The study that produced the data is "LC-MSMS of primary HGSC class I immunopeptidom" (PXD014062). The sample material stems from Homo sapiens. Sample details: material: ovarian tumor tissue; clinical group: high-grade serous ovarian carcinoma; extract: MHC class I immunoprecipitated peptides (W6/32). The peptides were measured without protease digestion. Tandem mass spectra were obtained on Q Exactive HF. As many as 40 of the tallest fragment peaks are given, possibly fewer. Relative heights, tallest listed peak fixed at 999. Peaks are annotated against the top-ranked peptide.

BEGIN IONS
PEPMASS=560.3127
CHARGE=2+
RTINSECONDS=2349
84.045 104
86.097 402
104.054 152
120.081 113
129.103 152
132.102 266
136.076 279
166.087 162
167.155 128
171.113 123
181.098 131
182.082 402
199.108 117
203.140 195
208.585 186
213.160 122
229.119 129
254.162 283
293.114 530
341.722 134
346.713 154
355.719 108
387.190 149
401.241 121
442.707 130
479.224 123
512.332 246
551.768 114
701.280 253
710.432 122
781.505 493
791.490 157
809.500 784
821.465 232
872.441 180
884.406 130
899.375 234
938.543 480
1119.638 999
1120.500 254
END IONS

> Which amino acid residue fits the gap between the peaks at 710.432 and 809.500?
Here the gap is 99.068, a match for valine (V) with its residue mass of 99.068.

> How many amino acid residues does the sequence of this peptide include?
9 residues long.

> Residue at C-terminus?
Tyrosine (Y)

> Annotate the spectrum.
182.082 = y1 +Y, 512.332 = b4, 710.432 = b6 +PT, 355.719 = b6^2, 809.500 = b7 +V, 938.543 = b8 +E, 293.114 = y2-H2O, 346.713 = b6-H2O^2, 791.490 = b7-H2O, 781.505 = a7, 84.045 = imm E-H2O, 86.097 = imm L/I, 136.076 = imm Y

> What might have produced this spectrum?
RLKNPTVEY
Est. probability: 0.99

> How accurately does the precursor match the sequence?
The mass error is +2.2 ppm, as the calculated m/z is 560.3115.

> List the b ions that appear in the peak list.
b4, b6, b7 and b8.